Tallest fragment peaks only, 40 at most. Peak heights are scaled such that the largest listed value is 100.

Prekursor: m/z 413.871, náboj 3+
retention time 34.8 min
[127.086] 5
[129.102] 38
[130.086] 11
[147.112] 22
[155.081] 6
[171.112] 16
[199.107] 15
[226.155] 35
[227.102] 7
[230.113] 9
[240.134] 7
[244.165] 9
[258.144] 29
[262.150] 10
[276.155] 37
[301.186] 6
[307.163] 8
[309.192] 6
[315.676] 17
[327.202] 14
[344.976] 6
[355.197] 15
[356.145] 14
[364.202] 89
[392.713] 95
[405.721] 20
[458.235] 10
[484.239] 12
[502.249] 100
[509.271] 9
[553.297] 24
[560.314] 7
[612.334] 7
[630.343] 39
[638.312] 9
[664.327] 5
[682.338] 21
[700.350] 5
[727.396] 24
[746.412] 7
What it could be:
1. TSSSMSVGNNKK | 0.85
Chemical formula: C48H86N16O20S; Calculated mass: 1238.5925 Da; Explained intensity: 10%; Bond coverage: 3 of 11; Precursor neutral mass: 1238.591 Da; Order not shown by the fragments: T1-M5, S6-V7, G8-K11
Matched peaks: y1-H2O = 129.10, y1-NH3 = 130.09, y1 = 147.11, y5 = 560.31, y7 = 746.41

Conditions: Conditions of this sample: organism: Saccharomyces cerevisiae. Peptides were produced with trypsin as the protease. The fragments were produced by HCD.